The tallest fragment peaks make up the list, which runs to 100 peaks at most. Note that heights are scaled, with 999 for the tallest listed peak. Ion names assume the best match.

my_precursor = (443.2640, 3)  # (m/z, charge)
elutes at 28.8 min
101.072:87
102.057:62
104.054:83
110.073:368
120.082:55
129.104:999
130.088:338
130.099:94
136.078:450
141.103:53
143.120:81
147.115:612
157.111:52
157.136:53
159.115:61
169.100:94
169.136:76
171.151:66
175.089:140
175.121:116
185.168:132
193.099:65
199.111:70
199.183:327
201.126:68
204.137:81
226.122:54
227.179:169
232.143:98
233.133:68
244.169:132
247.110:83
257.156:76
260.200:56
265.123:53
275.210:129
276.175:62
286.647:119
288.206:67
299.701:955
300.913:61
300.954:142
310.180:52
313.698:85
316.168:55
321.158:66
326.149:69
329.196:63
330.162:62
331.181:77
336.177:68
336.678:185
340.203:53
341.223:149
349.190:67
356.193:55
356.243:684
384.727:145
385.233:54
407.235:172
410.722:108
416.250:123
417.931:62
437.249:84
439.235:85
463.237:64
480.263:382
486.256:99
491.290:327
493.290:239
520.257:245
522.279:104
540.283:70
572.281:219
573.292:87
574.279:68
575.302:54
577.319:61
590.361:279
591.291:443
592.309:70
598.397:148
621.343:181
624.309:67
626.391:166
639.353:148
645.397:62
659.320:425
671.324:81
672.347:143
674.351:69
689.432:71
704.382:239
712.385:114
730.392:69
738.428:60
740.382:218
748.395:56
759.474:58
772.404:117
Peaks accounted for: y1 at 147.115; y2 at 275.210; y4 at 491.290; y5 at 590.361; y6 at 689.432; b3 at 326.149; b4 at 439.235; b5 at 540.283; b6 at 639.353; b7 at 738.428; y1-H2O at 129.104; y1-NH3 at 130.088; b5-H2O at 522.279; b6-H2O at 621.343; imm E at 102.057; imm H at 110.073
Sequence: TSHITVVVSEKK
Probability correct: 99%
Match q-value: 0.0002
Source protein: Large ribosomal subunit protein uL22 (rplV, A0AAW9JRS0)
Residues: 105-116
Observed mass: 1326.770 Da
Residues the ladder does not order: T1-H3, S9-E10

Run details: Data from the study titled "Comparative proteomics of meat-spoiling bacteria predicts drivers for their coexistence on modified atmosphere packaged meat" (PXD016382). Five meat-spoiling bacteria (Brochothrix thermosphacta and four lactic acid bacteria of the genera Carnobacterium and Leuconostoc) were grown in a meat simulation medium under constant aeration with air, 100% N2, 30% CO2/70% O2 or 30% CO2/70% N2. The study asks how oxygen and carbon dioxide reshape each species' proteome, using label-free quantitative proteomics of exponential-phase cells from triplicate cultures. Conditions of this sample: material: bacterial cells; medium: meat simulation medium; time: exponential growth phase. Protease: trypsin. Measured on Q Exactive HF-X (HCD).